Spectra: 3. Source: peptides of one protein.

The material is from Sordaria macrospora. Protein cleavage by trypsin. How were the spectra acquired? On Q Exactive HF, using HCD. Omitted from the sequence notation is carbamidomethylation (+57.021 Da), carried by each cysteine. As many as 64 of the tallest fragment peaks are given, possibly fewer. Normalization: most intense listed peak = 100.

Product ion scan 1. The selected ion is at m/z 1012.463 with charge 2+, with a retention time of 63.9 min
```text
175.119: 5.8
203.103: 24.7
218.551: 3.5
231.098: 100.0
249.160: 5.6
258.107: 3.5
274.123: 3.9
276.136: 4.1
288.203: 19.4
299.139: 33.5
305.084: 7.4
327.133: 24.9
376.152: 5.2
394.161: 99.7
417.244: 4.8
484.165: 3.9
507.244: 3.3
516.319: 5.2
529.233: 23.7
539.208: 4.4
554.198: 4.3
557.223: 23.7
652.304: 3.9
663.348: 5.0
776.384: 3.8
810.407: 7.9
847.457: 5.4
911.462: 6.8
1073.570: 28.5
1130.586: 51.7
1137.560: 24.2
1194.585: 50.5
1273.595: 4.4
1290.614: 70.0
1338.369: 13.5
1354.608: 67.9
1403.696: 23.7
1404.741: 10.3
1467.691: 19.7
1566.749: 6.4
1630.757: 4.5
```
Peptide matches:
1) TEYYICGPETFM[Oxidation]VEIR (confident)
Matched peaks: 175.12 (y1), 203.10 (a2), 231.10 (b2), 274.12 (int(IC)), 288.20 (y2), 299.14 (int(YY-CO)), 327.13 (int(YY)), 376.15 (b3-H2O), 394.16 (b3), 417.24 (y3), 516.32 (y4), 539.21 (b4-H2O), 557.22 (b4), 652.30 (b5-H2O), 663.35 (y5), 810.41 (y6), 911.46 (y7), 1130.59 (y10-CH4SO), 1137.56 (y9), 1194.59 (y10), 1290.61 (y11-CH4SO), 1354.61 (y11), 1403.70 (y12-CH4SO), 1467.69 (y12), 1566.75 (y13-CH4SO), 1630.76 (y13)

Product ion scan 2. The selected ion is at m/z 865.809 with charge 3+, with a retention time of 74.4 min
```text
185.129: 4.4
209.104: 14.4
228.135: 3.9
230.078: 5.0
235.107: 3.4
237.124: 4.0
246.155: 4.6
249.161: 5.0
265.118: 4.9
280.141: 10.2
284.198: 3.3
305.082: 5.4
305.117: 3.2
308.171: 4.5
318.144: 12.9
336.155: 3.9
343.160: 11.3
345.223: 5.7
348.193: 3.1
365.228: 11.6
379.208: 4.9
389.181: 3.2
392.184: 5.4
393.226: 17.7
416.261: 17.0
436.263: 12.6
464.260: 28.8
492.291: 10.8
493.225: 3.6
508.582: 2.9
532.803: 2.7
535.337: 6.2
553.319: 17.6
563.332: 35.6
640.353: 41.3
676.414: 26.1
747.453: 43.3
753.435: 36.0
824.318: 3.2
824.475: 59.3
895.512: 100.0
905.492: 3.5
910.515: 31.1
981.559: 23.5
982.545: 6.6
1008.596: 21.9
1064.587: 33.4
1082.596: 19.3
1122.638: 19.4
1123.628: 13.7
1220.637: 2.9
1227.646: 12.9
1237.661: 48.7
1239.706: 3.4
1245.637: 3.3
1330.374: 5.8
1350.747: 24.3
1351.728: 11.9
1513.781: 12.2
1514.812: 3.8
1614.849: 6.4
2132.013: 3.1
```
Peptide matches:
1) ALAHAVLAYATYIDNLAALSHAVAR (confident)
Matched peaks: 185.13 (b2), 209.10 (int(AH)), 228.14 (int(NL)), 230.08 (int(DN)), 235.11 (int(AY)), 237.12 (int(TY-CO)), 246.16 (y2), 265.12 (int(TY)), 280.14 (int(AHA)), 284.20 (int(AVL)), 308.17 (int(HAV)), 318.14 (int(YAT-H2O)), 336.16 (int(YAT)), 343.16 (int(IDN)), 345.22 (y3), 348.19 (int(LAY)), 365.23 (b8-H2O++), 379.21 (int(AHAV)), 392.18 (int(YID)), 393.23 (b4), 416.26 (y4), 464.26 (b5), 532.80 (b11-H2O++), 535.34 (a6), 553.32 (y5), 563.33 (b6), 640.35 (y6), 676.41 (b7), 747.45 (b8), 753.44 (y7), 824.48 (y8), 895.51 (y9), 910.52 (b9), 981.56 (b10), 1008.60 (y10), 1064.59 (b11-H2O), 1082.60 (b11), 1122.64 (y11), 1220.64 (y12-NH3), 1227.65 (b12-H2O), 1237.66 (y12), 1350.75 (y13), 1614.85 (y15)

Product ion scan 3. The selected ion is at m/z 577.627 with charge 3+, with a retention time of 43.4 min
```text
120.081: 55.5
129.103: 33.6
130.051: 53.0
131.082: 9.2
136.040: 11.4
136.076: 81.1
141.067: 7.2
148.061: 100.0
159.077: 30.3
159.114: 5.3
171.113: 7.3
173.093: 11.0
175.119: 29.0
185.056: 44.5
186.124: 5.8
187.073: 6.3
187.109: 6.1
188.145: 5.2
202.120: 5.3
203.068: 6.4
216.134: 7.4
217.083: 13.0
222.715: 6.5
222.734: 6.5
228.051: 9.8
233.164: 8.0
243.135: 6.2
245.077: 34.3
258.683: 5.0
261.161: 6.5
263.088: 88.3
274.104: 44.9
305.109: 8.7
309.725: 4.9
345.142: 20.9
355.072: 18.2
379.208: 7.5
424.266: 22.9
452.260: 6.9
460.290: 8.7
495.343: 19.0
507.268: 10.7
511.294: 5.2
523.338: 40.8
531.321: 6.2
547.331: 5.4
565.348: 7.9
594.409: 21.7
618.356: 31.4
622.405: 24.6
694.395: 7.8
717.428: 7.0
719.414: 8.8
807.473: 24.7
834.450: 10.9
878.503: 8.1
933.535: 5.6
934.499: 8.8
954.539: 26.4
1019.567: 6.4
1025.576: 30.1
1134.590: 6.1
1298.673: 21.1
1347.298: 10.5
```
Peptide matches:
1) SKVHLELFATGDVADE (confident)
Matched peaks: 120.08 (imm. F), 130.05 (y1-H2O), 148.06 (y1), 216.13 (b2), 245.08 (y2-H2O), 263.09 (y2), 274.10 (int(TGD)), 345.14 (int(ATGD)), 424.27 (a4), 452.26 (b4), 547.33 (b5-H2O), 565.35 (b5), 694.40 (b6), 807.47 (b7), 954.54 (b8), 1025.58 (b9), 1298.67 (b12)

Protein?
nitric oxide dioxygenase (SMACR_05696, A0A8S8ZP45).

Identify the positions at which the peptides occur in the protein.
ALAHAVLAYATYIDNLAALSHAVAR (57-81), TEYYICGPETFMVEIR (378-393), SKVHLELFATGDVADE (404-419).

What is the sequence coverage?
57 of the 419 residues, or 14%.